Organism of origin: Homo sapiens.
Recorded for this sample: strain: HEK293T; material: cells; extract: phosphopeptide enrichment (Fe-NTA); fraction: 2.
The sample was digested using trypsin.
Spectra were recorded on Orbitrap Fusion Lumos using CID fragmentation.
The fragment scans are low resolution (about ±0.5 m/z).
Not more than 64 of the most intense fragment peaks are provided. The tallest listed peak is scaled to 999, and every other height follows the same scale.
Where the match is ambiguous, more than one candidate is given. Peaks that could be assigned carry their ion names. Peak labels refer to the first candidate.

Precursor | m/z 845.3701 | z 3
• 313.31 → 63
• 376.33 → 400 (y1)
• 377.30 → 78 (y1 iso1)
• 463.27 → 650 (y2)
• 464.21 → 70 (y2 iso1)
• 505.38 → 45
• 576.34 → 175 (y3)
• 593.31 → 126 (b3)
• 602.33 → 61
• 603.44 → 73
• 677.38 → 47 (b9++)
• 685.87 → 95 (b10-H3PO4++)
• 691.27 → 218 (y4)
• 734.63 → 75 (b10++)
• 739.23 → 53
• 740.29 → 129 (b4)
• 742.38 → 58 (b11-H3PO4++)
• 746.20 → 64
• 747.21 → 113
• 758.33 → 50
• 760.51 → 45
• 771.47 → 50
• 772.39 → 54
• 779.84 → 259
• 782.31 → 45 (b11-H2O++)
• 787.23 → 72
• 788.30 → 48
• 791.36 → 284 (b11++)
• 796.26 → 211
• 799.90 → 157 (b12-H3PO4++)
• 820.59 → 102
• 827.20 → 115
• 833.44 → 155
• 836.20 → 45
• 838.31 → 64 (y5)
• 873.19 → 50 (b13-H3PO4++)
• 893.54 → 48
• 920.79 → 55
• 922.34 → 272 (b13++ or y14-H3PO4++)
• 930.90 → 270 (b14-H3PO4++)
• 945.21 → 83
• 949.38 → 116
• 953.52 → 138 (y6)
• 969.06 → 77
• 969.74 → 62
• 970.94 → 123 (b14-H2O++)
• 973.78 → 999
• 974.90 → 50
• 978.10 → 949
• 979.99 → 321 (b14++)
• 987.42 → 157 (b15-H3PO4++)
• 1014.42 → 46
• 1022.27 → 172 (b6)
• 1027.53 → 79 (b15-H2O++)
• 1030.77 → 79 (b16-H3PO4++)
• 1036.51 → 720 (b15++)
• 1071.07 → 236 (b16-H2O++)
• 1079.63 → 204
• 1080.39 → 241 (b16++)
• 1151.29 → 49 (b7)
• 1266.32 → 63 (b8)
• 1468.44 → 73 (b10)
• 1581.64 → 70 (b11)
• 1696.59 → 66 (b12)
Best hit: (+229.16)-S(+79.97)PVFS(+79.97)DEDSDLDFDISK(+229.16) - leaning, 80% / (+229.16)-S(+79.97)PVFSDEDS(+79.97)DLDFDISK(+229.16) - doubtful, 20%
Same sequence; the site is what is uncertain.
Protein's organism: Homo sapiens